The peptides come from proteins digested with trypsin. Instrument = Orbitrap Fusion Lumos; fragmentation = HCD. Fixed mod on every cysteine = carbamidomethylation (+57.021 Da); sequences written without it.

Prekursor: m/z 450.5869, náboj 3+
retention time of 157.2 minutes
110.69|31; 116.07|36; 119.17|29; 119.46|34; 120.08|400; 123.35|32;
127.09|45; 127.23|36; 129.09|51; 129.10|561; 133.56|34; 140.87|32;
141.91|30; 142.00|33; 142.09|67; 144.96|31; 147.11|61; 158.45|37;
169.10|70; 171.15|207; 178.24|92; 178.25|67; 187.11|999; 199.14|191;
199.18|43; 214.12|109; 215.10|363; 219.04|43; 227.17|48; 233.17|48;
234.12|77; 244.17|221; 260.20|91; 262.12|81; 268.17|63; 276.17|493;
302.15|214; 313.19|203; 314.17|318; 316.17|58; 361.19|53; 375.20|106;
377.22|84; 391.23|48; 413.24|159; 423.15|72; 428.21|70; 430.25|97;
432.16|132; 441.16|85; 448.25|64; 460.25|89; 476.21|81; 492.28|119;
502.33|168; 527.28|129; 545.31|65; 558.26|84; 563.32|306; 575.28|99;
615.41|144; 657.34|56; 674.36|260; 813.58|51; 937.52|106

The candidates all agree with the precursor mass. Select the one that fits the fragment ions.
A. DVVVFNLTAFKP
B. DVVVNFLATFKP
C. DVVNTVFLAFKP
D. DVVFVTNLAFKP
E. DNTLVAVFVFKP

B (DVVVNFLATFKP). Matched b and y ions per candidate: 9 for A, 11 for B, 6 for C, 5 for D and 3 for E.

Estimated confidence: 0.99
Assignments: y(1) (116.07), immonium F (120.08), internal VV-CO (171.15), a(2) (187.11), internal VV (199.14), internal VN (214.12), b(2) (215.10), internal NF-CO (234.12), y(2) (244.17), internal NF (262.12), internal FK (276.17), internal VVN (313.19), b(3) (314.17), internal VNF (361.19), internal NFL (375.20), internal TFK (377.22), y(3) (391.23), b(4) (413.24), internal ATFK (448.25), y(8)-H2O^2 (460.25), y(4) (492.28), b(5) (527.28), y(5)-H2O (545.31), y(5) (563.32), b(6) (674.36), y(8) (937.52)